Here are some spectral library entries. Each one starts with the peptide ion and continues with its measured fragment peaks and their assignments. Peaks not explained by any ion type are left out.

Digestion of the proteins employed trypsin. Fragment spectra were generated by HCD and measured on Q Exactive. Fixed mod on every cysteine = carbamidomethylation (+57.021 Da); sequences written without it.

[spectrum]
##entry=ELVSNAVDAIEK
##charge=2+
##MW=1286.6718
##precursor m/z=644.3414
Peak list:
102.055 0.07 (a1)
129.102 0.12 (y1-H2O)
130.086 0.07 (y1-NH3)
143.118 0.08 (int(AV-CO))
147.113 0.11 (y1)
159.112 0.06 (int(VS-CO))
171.112 0.05 (int(AV))
185.128 0.03 (int(AI))
185.165 0.07 (int(LV-CO))
187.107 0.10 (int(VS))
202.081 0.07 (int(SN))
213.158 0.03 (int(LV))
215.138 1.00 (a2)
225.123 0.21 (b2-H2O)
243.133 0.71 (b2)
258.144 0.10 (y2-H2O)
273.119 0.06 (int(SNA))
276.154 0.13 (y2)
285.155 0.03 (int(NAV))
286.139 0.05 (int(AVD))
300.156 0.02 (int(DAI))
301.151 0.03 (int(VSN))
324.190 0.15 (b3-H2O)
342.201 0.07 (b3)
357.175 0.04 (int(AVDA))
372.186 0.04 (int(VSNA))
389.240 0.10 (y3)
411.223 0.04 (b4-H2O)
460.276 0.18 (y4)
575.302 0.27 (y5)
596.303 0.10 (b6-H2O)
674.368 0.22 (y6)
745.406 0.22 (y7)
842.421 0.04 (y8-NH3)
859.448 0.20 (y8)
929.460 0.06 (y9-NH3)
946.480 0.56 (y9)
1045.549 0.23 (y10)
Match confidence: 0.99

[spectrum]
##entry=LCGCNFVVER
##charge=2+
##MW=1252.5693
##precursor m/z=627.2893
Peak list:
87.056 0.14 (imm(N))
102.055 0.11 (imm(E))
120.081 0.32 (imm(F))
133.043 0.19 (imm(C(cam)))
175.119 0.41 (y1)
246.127 0.24 (a2)
274.122 0.32 (b2)
304.160 0.24 (y2)
331.141 0.07 (b3)
378.089 0.09 (int(CGC))
403.229 0.32 (y3)
502.297 0.31 (y4)
570.749 0.10 (y9(2+))
649.369 0.22 (y5)
763.408 0.27 (y6)
923.437 0.12 (y7)
980.461 1.00 (y8)
1140.482 0.11 (y9)
Match confidence: 0.99

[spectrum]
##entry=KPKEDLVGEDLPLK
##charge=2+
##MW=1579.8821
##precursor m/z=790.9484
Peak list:
129.102 0.47 (y1-H2O)
130.086 0.17 (y1-NH3)
147.113 0.33 (y1)
183.149 0.12 (int(LP-CO))
187.071 0.07 (int(GE))
209.129 0.10 (b2-NH3)
211.144 0.13 (int(LP))
226.155 0.50 (b2)
260.196 0.04 (y2)
336.239 0.11 (b3-H2O)
339.238 0.04 (y3-H2O)
354.247 0.06 (b3)
355.195 0.04 (int(PKE))
357.249 1.00 (y3)
470.333 0.61 (y4)
583.306 0.08 (int(PKEDL))
585.360 0.10 (y5)
598.321 0.08 (b5)
678.377 0.08 (y12(2+))
678.880 0.10 (y12(2+) iso1)
682.376 0.04 (int(PKEDLV))
711.401 0.04 (b6)
726.893 0.21 (y13(2+))
771.418 0.21 (y7)
781.944 0.18 (precursor-H2O(2+))
782.442 0.26 (precursor-NH3(2+))
810.469 0.10 (b7)
870.495 0.08 (y8)
983.577 0.12 (y9)
996.533 0.07 (b9)
1093.562 0.04 (b10-H2O)
1094.545 0.08 (b10-NH3)
1098.594 0.09 (y10)
1111.557 0.24 (b10)
1206.641 0.03 (b11-H2O)
1224.644 0.38 (b11)
1227.642 0.20 (y11)
1355.749 0.15 (y12)
1452.786 0.13 (y13)
Match confidence: 0.99

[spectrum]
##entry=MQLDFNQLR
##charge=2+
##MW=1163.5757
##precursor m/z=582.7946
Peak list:
84.045 0.12 (imm(Q-NH3))
86.097 0.66 (imm(L/I))
88.040 0.04 (imm(D))
101.071 0.09 (imm(Q))
104.053 1.00 (imm(M))
120.081 0.59 (imm(F))
158.092 0.05 (y1-NH3)
175.119 0.36 (y1)
242.149 0.05 (int(QL))
243.080 0.23 (b2-NH3)
260.106 0.64 (b2)
288.203 0.09 (y2)
373.190 0.05 (b3)
416.263 0.06 (y3)
508.268 0.10 (y8-H2O(2+))
530.306 0.14 (y4)
677.371 0.34 (y5)
775.367 0.24 (y6-NH3)
792.399 0.37 (y6)
905.482 0.68 (y7)
1016.510 0.10 (y8-NH3)
Match confidence: 0.99

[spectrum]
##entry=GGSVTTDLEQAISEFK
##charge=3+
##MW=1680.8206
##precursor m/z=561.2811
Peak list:
120.081 1.00 (imm(F))
129.102 0.38 (y1-H2O)
130.086 0.25 (y1-NH3)
147.113 0.27 (y1)
184.071 0.09 (b3-H2O)
202.082 0.18 (b3)
283.140 0.28 (b4-H2O)
294.181 0.56 (y2)
300.117 0.08 (int(TTD-H2O))
318.130 0.19 (int(TTD))
358.163 0.06 (int(DLE))
384.186 0.07 (b5-H2O)
402.714 0.06 (y7-H2O(2+))
405.212 0.06 (y3-H2O)
510.254 0.67 (y4)
600.260 0.07 (b7-H2O)
623.342 0.36 (y5)
694.373 0.40 (y6)
713.341 0.17 (b8-H2O)
732.368 0.06 (y13-NH3(2+))
804.416 0.09 (y7-H2O)
805.408 0.21 (y7-NH3)
822.435 0.28 (y7)
951.475 0.08 (y8)
Match confidence: 0.99